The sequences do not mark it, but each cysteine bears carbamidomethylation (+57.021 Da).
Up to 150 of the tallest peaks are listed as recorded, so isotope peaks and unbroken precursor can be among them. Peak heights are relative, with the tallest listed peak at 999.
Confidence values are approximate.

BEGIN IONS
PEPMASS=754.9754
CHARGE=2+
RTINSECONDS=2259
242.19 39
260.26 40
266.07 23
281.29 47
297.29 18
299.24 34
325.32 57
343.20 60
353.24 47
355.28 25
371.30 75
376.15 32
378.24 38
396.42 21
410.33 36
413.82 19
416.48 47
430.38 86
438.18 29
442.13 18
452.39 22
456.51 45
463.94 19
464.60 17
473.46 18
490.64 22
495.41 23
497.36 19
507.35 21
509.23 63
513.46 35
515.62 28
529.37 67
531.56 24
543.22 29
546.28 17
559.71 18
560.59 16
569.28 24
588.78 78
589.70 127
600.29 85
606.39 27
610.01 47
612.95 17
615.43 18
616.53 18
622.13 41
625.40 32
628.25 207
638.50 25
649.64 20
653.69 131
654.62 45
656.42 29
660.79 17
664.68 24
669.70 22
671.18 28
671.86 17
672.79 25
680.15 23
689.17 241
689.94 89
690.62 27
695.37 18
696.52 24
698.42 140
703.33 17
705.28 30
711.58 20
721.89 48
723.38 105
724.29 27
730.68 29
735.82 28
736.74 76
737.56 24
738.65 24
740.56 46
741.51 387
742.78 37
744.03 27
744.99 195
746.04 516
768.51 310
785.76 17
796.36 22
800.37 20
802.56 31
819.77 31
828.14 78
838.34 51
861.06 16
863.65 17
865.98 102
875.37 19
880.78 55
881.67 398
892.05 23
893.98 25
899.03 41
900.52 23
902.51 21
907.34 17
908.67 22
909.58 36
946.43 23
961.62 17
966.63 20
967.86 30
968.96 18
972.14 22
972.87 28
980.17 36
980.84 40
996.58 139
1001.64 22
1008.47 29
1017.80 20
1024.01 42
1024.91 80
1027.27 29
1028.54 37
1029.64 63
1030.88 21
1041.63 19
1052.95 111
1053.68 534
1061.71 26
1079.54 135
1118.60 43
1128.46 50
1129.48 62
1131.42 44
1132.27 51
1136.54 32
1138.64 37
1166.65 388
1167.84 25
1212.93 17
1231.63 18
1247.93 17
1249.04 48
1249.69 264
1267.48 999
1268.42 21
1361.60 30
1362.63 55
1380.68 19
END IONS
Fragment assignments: {"260.26": "y2", "430.38": "y4", "529.37": "y5", "768.51": "y8", "881.67": "y9", "996.58": "y10", "1053.68": "y11", "1166.65": "y12", "1267.48": "y13", "698.42": "y14 2+", "343.20": "b3", "628.25": "b6", "741.51": "b7", "838.34": "b8", "909.58": "b9", "1079.54": "b11", "1136.54": "b12", "1249.69": "b13", "325.32": "b3-H2O", "438.18": "b4-H2O", "495.41": "b5-H2O", "723.38": "b7-H2O", "1118.60": "b12-H2O", "600.29": "y6 or a6", "746.04": "prec-H2O 2+", "1167.84": "y12 M+1", "1268.42": "y13 M+1"}
Interpretation: IKTLGDLPAAVGILK
Confidence: 0.99
PTMs: none; Chemical formula: C70H125N17O19; Mass error: +1.6 ppm; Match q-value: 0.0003; Stretches of unproven order: L14-K15

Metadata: The study's record names Acetobacterium wieringae and Anaerotignum neopropionicum DSM 3847. Experimental condition: strain: Acetobacterium wieringae strain JM + Anaerotignum neopropionicum DSM 3847; material: cell pellet; treatment: carbon monoxide with 20 mM acetate; medium: basal medium with 1 mM formate, 0.1 g/L yeast extract, 20 mM acetate, CO/N2/CO2 (50:30:20) headspace; time: day 4; extract: SDS lysate, in-gel trypsin digest; fraction: gel slice 1. The proteins were cleaved with trypsin. Fragment spectra were generated by CID and measured on LTQ Orbitrap. MS2 resolution: low (0.5 m/z tolerance).